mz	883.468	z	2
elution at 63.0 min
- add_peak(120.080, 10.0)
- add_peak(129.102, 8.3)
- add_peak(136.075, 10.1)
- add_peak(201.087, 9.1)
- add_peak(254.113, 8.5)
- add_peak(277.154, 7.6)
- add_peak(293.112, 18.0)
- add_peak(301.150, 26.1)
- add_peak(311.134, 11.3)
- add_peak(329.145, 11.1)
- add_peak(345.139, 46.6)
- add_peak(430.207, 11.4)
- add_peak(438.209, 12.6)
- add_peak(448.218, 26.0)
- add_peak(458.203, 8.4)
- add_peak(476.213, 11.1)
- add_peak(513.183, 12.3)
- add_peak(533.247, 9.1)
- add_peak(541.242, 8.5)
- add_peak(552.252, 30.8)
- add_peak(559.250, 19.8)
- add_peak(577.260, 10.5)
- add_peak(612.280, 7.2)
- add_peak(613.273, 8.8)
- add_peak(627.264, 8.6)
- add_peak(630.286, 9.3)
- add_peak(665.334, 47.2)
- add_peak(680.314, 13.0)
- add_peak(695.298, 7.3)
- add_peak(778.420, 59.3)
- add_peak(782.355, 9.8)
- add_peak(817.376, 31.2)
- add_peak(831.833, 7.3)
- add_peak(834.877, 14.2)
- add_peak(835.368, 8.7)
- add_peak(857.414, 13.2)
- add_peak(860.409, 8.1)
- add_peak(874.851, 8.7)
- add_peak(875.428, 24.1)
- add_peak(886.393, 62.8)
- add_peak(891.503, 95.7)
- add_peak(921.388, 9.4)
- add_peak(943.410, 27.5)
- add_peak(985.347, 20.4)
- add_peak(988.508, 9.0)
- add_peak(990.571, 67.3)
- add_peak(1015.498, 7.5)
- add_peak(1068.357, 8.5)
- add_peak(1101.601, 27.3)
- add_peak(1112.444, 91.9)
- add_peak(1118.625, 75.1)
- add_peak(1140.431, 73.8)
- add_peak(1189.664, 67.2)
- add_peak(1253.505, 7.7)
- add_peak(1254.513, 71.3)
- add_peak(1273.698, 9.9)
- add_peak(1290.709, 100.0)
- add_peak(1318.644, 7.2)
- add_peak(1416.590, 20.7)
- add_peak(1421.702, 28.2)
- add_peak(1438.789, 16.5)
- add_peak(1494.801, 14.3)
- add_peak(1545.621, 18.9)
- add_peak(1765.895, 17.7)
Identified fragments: 120.080: F immonium | 201.087: b2 | 254.113: b3-18 | 301.150: y3 | 311.134: b4-18 | 329.145: b4 | 438.209: y4 | 448.218: a5 | 458.203: b5-18 | 476.213: b5 | 552.252: y5 | 559.250: b6-18 | 577.260: b6 | 630.286: b7-18 | 665.334: y6 | 778.420: y7 | 857.414: b9-18 | 875.428: b9 | 891.503: y8 | 988.508: b10 | 990.571: y9 | 1101.601: b11 | 1118.625: y10 | 1189.664: y11 | 1273.698: y12-17 | 1290.709: y12 | 1494.801: y14
Putative peptide: EAAGFTAQVIILNHPGQ
Probability correct: 99%
Molecular formula: C79H124N22O24
Calculated monoisotopic mass: 1764.9159 Da
Matched intensity: 52%
Bonds covered: 13 of 16
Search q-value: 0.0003
Neutral mass: 1764.921 Da
Residues the ladder does not order: E1-A2, P15-Q17

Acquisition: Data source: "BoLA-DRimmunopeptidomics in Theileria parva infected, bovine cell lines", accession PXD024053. The biological material was derived from Bos taurus. Immunopeptidomics of Theileria parva-infected bovine lymphocyte cell lines with defined BoLA genotypes, to identify parasite peptides presented by BoLA-I and BoLA-DR as candidate T-cell antigens. These runs hold BoLA-DR (ILA-21) eluted peptides from individual cell lines, split into pooled odd and even HPLC fractions. Cell lysis, BoLA-I depletion then BoLA-DR immunoaffinity capture (ILA-21), acid elution, RP-HPLC fractionation with odd/even pooling; nanoLC-MS/MS on PepMap C18, HCD top20 on Orbitrap Fusion Lumos or Q Exactive HF-X. The analysis was done without digesting the sample with a protease.